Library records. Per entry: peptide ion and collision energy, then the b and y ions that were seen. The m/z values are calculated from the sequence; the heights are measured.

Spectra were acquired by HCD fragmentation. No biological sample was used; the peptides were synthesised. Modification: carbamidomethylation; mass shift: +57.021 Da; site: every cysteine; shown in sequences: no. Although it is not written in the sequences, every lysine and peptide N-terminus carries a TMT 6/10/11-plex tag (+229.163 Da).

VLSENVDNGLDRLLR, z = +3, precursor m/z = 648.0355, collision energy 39
175.119 60 y1
279.198 54 y4^2+
288.203 7 y2
329.239 28 b1
336.711 2 y5^2+
393.253 1 y6^2+
401.287 12 y3
421.764 8 y7^2+
442.323 20 b2
478.785 100 y8^2+
529.355 15 b3
536.299 3 y9^2+
557.388 7 y4
585.833 2 y10^2+
642.855 7 y11^2+
658.397 24 b4
672.415 1 y5
707.376 2 y12^2+
750.892 5 y13^2+
771.410 7 b12^2+
772.440 26 b5
807.434 10 y14^2+
827.952 3 b13^2+
871.509 5 b6
884.494 7 b14^2+
956.564 3 y8
986.536 14 b7
1385.711 2 b11

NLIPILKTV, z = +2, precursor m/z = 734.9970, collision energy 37
344.213 43 b1
450.310 2 y6^2+
457.297 93 b2
570.381 90 b3
576.392 17 y3
625.934 16 b7^2+
667.434 2 b4
676.458 7 b8^2+
689.476 18 y4
780.518 8 b5
802.560 3 y5
893.602 4 b6
899.613 100 y6
1012.697 10 y7
1125.781 4 y8

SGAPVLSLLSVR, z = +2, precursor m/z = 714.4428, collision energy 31
175.119 47 y1
274.187 4 y2
317.202 25 b1
361.219 7 y3
374.224 17 b2
445.261 93 b3
474.303 3 y4
587.388 6 y5
641.382 22 b5
674.420 11 y6
754.466 20 b6
787.504 12 y7
841.498 24 b7
886.572 3 y8
954.582 23 b8
983.625 100 y9
1054.662 13 y10
1067.666 24 b9
1111.683 32 y11
1154.698 17 b10
1253.767 9 b11

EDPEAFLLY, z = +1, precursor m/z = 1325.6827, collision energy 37
359.213 16 b1
474.240 100 b2
571.292 4 b3
700.335 35 b4
771.372 37 b5
918.441 29 b6
1031.525 9 b7
1144.609 2 b8

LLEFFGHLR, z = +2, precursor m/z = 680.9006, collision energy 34
175.119 89 y1
288.203 14 y2
343.254 100 b1
456.338 36 b2
482.283 15 y4
537.303 80 b7^2+
585.381 53 b3
593.845 18 b8^2+
629.352 17 y5
732.449 20 b4
776.420 62 y6
879.518 13 b5
905.463 39 y7
936.539 58 b6
1018.547 97 y8
1073.598 40 b7
1186.682 42 b8